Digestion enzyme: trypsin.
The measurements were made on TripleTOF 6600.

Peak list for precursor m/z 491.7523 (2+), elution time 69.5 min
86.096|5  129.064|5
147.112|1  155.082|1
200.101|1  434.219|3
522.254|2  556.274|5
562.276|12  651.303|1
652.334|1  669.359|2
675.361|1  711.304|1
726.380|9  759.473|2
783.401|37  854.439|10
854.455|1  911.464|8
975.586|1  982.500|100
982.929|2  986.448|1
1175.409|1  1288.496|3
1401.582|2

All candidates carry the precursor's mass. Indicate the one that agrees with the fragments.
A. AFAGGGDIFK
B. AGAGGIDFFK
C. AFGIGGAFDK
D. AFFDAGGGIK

Best fit: B
b and y ions matched in the spectrum: 2 for A, 9 for B, 2 for C and 2 for D.

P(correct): 99%
Marked peaks: precursor = 982.500, y7 = 783.401, y8 = 854.439, y6 = 726.380, y9 = 911.464, immonium L/I = 86.096, b2 = 129.064, y4 = 556.274, y5 = 669.359, b3 = 200.101, y1 = 147.112, y5-NH3 = 652.334